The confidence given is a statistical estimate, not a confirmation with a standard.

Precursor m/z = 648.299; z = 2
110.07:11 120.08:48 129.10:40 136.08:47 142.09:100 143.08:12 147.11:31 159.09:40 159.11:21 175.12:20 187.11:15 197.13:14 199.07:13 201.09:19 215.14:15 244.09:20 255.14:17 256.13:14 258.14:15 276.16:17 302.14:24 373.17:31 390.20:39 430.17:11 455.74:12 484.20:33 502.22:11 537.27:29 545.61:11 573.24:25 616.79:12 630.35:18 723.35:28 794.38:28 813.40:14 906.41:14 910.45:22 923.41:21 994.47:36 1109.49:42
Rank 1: K(+58.01)DAEAWFNEK 0.75
Assigned peaks:
110.07 11 ?
120.08 48 imm. F
129.10 40 y1-H2O
136.08 47 ?
142.09 100 ?
143.08 12 ?
147.11 31 y1
159.09 40 imm. W
159.11 21 a1
175.12 20 ?
187.11 15 ?
197.13 14 ?
199.07 13 ?
201.09 19 internal AE
215.14 15 ?
244.09 20 internal NE
255.14 17 ?
256.13 14 ?
258.14 15 y2-H2O
276.16 17 y2
302.14 24 b2
373.17 31 b3
390.20 39 y3
430.17 11 ?
455.74 12 ?
484.20 33 b4-H2O
502.22 11 b4
537.27 29 y4
545.61 11 ?
573.24 25 ?
616.79 12 ?
630.35 18 ?
723.35 28 y5
794.38 28 y6
813.40 14 ?
906.41 14 b7
910.45 22 ?
923.41 21 ?
994.47 36 y8
1109.49 42 y9

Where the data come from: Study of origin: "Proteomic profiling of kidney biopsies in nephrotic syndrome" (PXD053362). The sample originates from Homo sapiens. Sample conditions: material: laser-microdissected kidney biopsy tissue (FFPE); clinical group: idiopathic nephrotic syndrome. The peptides result from digestion with trypsin. Data were collected with HCD fragmentation on Orbitrap Exploris 480.